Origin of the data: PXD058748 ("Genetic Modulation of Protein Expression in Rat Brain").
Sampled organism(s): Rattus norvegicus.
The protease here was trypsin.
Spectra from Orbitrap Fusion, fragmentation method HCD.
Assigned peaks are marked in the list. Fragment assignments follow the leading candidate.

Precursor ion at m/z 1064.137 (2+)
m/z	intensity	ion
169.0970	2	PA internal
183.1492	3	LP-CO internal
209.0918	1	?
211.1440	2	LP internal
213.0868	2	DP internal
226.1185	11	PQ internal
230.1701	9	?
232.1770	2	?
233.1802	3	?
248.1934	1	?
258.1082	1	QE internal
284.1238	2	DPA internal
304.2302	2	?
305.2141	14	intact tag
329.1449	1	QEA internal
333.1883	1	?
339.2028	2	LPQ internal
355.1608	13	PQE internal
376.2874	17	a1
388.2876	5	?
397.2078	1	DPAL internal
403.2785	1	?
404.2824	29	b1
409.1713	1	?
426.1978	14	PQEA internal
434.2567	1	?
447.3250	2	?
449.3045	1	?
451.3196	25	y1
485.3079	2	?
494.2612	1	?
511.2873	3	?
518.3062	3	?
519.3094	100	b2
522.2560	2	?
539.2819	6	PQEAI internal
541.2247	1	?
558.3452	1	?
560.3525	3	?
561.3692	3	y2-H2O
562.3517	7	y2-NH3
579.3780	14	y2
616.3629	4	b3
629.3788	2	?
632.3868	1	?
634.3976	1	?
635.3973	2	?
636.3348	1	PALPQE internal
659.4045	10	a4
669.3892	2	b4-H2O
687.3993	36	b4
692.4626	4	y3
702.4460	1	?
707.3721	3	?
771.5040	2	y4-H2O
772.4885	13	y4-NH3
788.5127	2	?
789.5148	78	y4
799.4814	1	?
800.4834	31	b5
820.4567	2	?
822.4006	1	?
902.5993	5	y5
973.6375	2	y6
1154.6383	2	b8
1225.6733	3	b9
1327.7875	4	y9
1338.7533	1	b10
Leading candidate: (tmtpro)-VDPALPQEAIPLQK(tmtpro) [99%]
Elemental formula: C85[13C]14H165N19[15N]4O27; Calculated monoisotopic mass: 2126.2596 Da; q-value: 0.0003; From protein: Extracellular matrix protein 1 (Ecm1, Q62894); Residues: 107-120; Protein's organism: Rattus norvegicus; Stretches of unproven order: P6-E8